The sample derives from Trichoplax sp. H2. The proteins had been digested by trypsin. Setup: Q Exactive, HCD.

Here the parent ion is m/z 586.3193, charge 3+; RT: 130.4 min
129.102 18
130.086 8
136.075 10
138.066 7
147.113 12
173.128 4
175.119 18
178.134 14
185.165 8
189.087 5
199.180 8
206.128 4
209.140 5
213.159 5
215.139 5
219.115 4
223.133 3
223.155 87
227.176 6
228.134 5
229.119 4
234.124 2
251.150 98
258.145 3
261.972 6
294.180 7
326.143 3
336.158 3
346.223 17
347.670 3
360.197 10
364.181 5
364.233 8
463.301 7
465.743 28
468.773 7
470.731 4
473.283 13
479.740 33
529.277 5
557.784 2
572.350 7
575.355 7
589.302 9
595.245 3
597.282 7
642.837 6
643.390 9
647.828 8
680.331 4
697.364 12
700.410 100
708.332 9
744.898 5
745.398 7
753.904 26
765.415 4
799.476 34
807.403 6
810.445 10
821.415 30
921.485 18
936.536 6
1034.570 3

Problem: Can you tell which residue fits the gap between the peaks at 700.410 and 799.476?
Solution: The step is 99.066; valine (V) has residue mass 99.068 and matches it.

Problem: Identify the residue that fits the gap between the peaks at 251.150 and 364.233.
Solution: A gap of 113.083 fits leucine or isoleucine (L/I), residue mass 113.084.

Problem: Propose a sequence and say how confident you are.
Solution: HLLVENDHVGAVIGQR (99%)

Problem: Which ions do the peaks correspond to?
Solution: 700.41 y7, 251.15 b2, 223.16 a2, 799.48 y8, 479.74 b8^2, 821.42 b7, 753.90 y14^2, 175.12 y1, 346.22 b3-H2O, 473.28 y4, 697.36 y13^2, 810.45 y15^2, 360.20 y3, 643.39 y6, 185.17 internal LV-CO, 199.18 internal LL-CO, 364.23 b3, 647.83 y12^2, 572.35 y5, 745.40 y14-NH3^2, 468.77 y9^2, 463.30 b4, 642.84 b12^2, 227.18 internal LL, 936.54 y9, 744.90 y14-H2O^2, 529.28 b9^2, 213.16 internal LV, 228.13 internal VGA, 229.12 internal VE, 470.73 b8-H2O^2, 557.78 b10^2

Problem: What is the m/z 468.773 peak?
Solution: The peak at m/z 468.773 is the ion y9^2, which here means the last 9 residues (HVGAVIGQR), charge 2+.

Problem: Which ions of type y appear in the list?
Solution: y1, y3, y4, y5, y6, y7, y8, y9, y12, y13, y14 and y15.

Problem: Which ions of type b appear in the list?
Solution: b2, b3, b4, b7, b8, b9, b10 and b12.